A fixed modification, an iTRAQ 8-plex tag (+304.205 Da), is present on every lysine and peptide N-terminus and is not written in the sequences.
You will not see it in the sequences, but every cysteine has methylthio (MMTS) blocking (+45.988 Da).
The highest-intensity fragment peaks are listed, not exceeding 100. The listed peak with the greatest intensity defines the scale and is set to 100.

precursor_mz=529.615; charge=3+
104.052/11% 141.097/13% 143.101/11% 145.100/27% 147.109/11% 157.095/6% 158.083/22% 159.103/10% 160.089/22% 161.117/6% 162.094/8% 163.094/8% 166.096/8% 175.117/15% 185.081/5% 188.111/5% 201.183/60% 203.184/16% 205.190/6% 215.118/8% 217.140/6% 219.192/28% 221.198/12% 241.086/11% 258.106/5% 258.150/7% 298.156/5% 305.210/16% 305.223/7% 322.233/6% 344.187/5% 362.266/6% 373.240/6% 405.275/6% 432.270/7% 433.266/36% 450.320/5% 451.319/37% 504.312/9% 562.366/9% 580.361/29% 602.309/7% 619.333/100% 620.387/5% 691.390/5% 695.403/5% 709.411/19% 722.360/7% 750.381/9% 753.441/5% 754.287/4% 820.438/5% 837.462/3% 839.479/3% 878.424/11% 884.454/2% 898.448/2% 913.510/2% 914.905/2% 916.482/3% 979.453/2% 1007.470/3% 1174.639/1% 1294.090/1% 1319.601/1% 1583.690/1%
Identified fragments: 451.319 y1 +K | 580.361 y2 +E | 709.411 y3 +E | 837.462 y4 +Q | 433.266 b1 +Q | 504.312 b2 +A | 619.333 b3 +D | 750.381 b4 +M | 878.424 b5 +Q | 1007.470 b6 +E | 691.390 y3-H2O | 820.438 y4-NH3 | 602.309 b3-NH3 | 405.275 a1 | 104.052 Imm-M
Top hit: QADMQEEK (0.99)
Mods: only the fixed ones
Elemental formula: C52[13C]14H111N17[15N]2O23S
Matched intensity: 39%
Order not fixed by the main ion series: none

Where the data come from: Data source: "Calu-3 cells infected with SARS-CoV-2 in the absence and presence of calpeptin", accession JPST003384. The sample was sourced from Homo sapiens. Experimental condition: strain: Calu-3; material: cells. Protease for the digest: trypsin. Data were collected on TripleTOF 5600.